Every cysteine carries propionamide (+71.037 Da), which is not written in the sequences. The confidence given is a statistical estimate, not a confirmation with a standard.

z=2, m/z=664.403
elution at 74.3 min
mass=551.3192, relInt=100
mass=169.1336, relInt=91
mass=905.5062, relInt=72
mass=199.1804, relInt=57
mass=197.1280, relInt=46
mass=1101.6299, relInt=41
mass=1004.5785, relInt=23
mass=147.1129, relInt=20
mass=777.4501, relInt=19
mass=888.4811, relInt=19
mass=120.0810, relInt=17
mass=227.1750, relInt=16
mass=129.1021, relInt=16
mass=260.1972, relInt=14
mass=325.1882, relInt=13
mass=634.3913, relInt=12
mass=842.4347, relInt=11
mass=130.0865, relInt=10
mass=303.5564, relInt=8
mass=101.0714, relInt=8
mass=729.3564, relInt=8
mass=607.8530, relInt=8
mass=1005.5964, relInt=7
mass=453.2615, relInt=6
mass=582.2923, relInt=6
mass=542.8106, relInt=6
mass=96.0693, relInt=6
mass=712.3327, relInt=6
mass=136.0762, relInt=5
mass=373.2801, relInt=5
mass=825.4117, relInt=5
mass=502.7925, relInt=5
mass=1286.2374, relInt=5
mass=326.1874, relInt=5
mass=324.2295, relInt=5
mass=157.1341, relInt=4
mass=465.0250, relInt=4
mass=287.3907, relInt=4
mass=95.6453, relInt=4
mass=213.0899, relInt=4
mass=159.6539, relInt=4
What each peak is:
147.1129: y1 +K
260.1972: y2 +L
373.2801: y3 +L
634.3913: y5 +NF
777.4501: y6 +E[+14.0157]
905.5062: y7 +Q
453.2615: y7 2+
1004.5785: y8 +V
502.7925: y8 2+
1101.6299: y9 +P
551.3192: y9 2+
227.1750: b2 +LL
324.2295: b3 +P
129.1021: y1-H2O
130.0865: y1-NH3
888.4811: y7-NH3
542.8106: y9-NH3 2+
199.1804: a2
169.1336: PV-CO internal
197.1280: PV internal
325.1882: PVQ internal
582.2923: PVQE[+14.0157]N internal
729.3564: PVQE[+14.0157]NF internal
101.0714: imm. Q
120.0810: imm. F
Interpretation: LLPVQE[+14.0157]NFLLK (good, 90%)
Modified residues: methylation on E6 | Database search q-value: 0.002

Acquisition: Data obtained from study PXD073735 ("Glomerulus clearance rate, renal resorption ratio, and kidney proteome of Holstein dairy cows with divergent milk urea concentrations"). The sample originates from Bos taurus. Recorded for this sample: strain: German Holstein; material: kidney cortex and medulla; medium: total mixed ration, 15% crude protein. Enzyme used for proteolysis: trypsin. The mass spectrometer was Q Exactive HF.